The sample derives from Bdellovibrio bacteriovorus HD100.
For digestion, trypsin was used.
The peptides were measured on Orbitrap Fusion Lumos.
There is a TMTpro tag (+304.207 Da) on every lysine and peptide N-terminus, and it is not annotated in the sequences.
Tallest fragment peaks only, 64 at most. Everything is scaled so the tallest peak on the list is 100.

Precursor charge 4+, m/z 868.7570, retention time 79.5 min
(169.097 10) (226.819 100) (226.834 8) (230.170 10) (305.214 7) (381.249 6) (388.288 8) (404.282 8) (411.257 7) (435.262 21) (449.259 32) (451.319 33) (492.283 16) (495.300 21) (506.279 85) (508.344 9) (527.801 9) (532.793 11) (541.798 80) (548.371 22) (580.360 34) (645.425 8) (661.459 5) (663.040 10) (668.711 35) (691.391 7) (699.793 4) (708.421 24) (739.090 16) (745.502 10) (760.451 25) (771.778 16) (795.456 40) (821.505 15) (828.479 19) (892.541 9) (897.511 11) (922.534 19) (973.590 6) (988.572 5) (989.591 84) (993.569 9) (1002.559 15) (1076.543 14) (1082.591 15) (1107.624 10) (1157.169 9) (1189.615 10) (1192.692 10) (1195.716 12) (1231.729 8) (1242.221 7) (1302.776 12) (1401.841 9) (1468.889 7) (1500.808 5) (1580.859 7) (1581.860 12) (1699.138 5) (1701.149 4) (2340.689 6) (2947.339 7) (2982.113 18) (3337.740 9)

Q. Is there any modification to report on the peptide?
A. None to report.

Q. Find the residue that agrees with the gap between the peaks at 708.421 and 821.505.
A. Subtraction gives 113.084, which matches the residue mass of leucine or isoleucine (L/I) (113.084).

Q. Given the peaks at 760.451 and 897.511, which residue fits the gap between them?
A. The gap is 137.060, which matches histidine (H), residue mass 137.059.

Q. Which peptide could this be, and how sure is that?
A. VIQDHNAPGSTFKPLVAVPALQEK
ID confidence: very high, 99%
Close rivals: n/a

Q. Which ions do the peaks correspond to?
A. {"506.279": "b6^2", "989.591": "y6", "541.798": "b7^2", "795.456": "b17^3", "668.711": "b13^3", "580.360": "y2", "451.319": "y1", "449.259": "b5^2", "760.451": "b4", "708.421": "y3", "495.300": "y6^2", "828.479": "b18^3", "922.534": "int. PGSTFK", "771.778": "b16^3", "1002.559": "b13^2", "821.505": "y4", "1082.591": "b7", "1195.716": "y17^2", "897.511": "b5", "532.793": "b7-18^2", "169.097": "int. AP", "1107.624": "b15^2", "1192.692": "b17^2", "1157.169": "b16^2", "892.541": "y5", "404.282": "b1", "645.425": "b3", "1242.221": "b18^2", "305.214": "tag ion", "691.391": "y3-17", "411.257": "y4^2", "381.249": "int. PLVA"}

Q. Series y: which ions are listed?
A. y1, y2, y3, y4, y5, y6 and y17.

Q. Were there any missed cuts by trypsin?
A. Count: 0.